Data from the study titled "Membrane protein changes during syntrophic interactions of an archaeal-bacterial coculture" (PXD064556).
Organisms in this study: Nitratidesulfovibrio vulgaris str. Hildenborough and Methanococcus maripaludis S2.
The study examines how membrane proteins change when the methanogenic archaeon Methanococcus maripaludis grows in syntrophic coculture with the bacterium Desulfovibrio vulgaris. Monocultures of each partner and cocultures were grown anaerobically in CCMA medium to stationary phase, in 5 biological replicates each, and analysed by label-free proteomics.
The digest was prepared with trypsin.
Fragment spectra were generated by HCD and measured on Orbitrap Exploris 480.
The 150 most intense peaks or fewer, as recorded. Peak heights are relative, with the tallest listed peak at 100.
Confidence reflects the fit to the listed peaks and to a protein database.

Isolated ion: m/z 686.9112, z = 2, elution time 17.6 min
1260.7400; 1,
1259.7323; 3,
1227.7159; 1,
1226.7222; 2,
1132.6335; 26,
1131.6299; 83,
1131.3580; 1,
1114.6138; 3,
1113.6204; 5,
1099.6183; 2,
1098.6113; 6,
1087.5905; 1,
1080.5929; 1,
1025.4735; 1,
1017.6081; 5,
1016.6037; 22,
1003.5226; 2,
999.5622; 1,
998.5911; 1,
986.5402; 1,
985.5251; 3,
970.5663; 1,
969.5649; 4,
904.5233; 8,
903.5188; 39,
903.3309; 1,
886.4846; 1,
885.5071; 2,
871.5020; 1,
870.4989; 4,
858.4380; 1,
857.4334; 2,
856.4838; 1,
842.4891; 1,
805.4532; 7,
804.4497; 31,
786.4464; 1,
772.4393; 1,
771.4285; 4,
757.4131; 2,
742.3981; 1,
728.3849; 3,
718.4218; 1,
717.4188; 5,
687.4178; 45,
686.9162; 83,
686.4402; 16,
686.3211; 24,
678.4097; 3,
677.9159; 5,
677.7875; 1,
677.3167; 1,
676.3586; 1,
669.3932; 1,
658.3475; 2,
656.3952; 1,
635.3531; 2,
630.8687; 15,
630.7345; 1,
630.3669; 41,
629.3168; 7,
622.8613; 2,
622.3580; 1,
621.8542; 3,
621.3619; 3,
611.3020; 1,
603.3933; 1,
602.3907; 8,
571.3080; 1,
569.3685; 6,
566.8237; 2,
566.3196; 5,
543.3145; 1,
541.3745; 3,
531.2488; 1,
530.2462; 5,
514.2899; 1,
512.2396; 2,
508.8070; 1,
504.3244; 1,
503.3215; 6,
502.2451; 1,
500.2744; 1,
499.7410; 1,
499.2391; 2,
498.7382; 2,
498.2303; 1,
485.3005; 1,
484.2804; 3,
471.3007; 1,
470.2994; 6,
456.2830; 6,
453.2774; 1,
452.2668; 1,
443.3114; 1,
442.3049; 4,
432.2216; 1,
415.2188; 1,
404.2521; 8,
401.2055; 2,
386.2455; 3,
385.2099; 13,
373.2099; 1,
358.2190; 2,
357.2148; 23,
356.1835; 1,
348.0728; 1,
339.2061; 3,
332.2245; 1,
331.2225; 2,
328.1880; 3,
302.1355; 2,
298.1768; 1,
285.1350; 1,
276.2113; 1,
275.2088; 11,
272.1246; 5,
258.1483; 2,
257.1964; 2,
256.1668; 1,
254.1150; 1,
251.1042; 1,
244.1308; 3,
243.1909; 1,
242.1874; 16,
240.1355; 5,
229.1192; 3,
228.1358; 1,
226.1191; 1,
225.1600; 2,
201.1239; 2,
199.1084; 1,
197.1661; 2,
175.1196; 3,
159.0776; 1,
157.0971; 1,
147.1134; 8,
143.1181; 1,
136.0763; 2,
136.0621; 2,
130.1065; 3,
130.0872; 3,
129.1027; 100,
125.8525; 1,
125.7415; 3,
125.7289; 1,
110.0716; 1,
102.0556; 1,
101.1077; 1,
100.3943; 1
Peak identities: y1 +K 147.1134; y2 +K 275.2088; y3 +E 404.2521; y4 +V 503.3215; y5 +V 602.3907; y6 +D 717.4188; y7 +S 804.4497; y8 +V 903.5188; y8²⁺ 452.2668; y9 +I 1016.6037; y9²⁺ 508.8070; y10 +D 1131.6299; y10²⁺ 566.3196; y11 +K 1259.7323; y11²⁺ 630.3669; b2 +IK 242.1874; b3 +D 357.2148; b4 +I 470.2994; b5 +V 569.3685; b6 +S 656.3952; b7 +D 771.4285; b8 +V 870.4989; b9 +V 969.5649; b10 +E 1098.6113; y1-H2O 129.1027; y1-NH3 130.0872; y2-H2O 257.1964; y3-H2O 386.2455; y7-H2O 786.4464; y8-H2O 885.5071; y8-NH3 886.4846; y9-H2O 998.5911; y10-H2O 1113.6204; y11-H2O²⁺ 621.3619; y11-NH3²⁺ 621.8542; b2-NH3 225.1600; b3-H2O 339.2061; b4-NH3 453.2774; b10-H2O 1080.5929; a4 442.3049; a5 541.3745; internal DI-CO 201.1239; internal DI 229.1192; internal EK-H2O 240.1355; internal KD 244.1308; internal EK 258.1483; internal VSD 302.1355; internal DIV 328.1880; internal VSDV 401.2055; internal DIVS 415.2188; internal KDIV 456.2830; imm. K 101.1077; imm. E 102.0556; y1-H2O M+1 130.1065; b2 M+1 243.1909; y2 M+1 276.2113; b3 M+1 358.2190; a4 M+1 443.3114; b4 M+1 471.3007; y4 M+1 504.3244; y10²⁺ M+1 566.8237; y5 M+1 603.3933; y11-NH3²⁺ M+1 622.3580; y11²⁺ M+1 630.8687; y6 M+1 718.4218; y7 M+1 805.4532; b8 M+1 871.5020; y8 M+1 904.5233; b9 M+1 970.5663; y9 M+1 1017.6081; b10 M+1 1099.6183; y10 M+1 1132.6335; y11 M+1 1260.7400
Matches:
- IKDIVSDVVEKK, probability 0.99
Modifications: none
Formula: C61H109N15O20
Theoretical neutral mass: 1371.7973 Da
Error: +7.7 ppm
Share of listed intensity explained: 67%
Cleavages seen: 11 of 11
From protein: Uncharacterized protein (MMP1498, Q6LX54)
Location: 18-29
Taxon: Methanococcus maripaludis
Precursor neutral mass: 1371.808 Da
Residues whose order the peaks leave open: none